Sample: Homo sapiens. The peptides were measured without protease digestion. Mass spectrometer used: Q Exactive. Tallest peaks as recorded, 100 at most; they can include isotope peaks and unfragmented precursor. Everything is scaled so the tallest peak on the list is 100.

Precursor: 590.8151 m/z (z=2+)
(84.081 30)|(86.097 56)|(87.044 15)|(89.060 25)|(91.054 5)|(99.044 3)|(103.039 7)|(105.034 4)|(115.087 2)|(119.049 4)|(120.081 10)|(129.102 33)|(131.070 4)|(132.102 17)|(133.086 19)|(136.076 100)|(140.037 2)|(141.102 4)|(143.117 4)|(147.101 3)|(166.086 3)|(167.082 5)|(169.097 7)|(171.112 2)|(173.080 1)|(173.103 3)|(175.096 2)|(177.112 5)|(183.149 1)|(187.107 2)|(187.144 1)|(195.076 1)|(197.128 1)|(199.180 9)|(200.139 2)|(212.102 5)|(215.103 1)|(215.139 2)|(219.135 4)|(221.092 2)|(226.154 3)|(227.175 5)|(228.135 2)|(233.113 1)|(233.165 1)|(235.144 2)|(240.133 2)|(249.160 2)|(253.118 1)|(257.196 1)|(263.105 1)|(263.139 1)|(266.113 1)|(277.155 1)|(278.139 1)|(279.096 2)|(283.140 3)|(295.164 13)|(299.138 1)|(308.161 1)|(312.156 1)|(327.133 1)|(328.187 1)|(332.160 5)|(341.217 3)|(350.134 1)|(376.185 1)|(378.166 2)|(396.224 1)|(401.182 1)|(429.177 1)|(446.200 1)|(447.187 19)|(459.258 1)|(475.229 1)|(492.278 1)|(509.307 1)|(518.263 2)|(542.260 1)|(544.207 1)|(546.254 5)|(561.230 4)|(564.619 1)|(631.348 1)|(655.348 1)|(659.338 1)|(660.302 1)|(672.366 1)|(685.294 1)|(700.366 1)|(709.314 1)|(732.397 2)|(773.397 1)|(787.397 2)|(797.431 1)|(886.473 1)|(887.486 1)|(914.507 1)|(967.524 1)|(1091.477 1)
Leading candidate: LLNPAYDVYL - 99%
Modifications: none | Monoisotopic mass: 1179.6176 Da | Matched intensity: 53% | Bonds covered: 7 of 9 | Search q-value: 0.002 | From protein: Nuclear pore membrane glycoprotein 210 (NUP210, Q8TEM1) | Position in protein: 244-253 | Measured neutral mass: 1179.616 Da | Residues the ladder does not order: P4-A5
Annotation: 86.10 imm. L/I; 132.10 y1; 136.08 imm. Y; 141.10 internal-PA-CO; 169.10 internal-PA; 187.11 internal-DV-CO; 199.18 a2; 200.14 internal-LN-CO; 212.10 internal-NP; 215.10 internal-DV; 227.18 b2; 228.14 internal-LN; 235.14 internal-VY-CO; 263.14 internal-VY; 277.16 y2-H2O; 279.10 internal-YD; 283.14 internal-NPA; 295.16 y2; 332.16 internal-PAY; 341.22 b3; 350.13 internal-AYD; 378.17 internal-YDV; 396.22 internal-LNPA; 446.20 internal-NPAY; 447.19 internal-PAYD; 492.28 b5-NH3; 509.31 b5; 546.25 internal-PAYDV; 655.35 b6-NH3; 672.37 b6; 709.31 internal-PAYDVY; 787.40 b7; 886.47 b8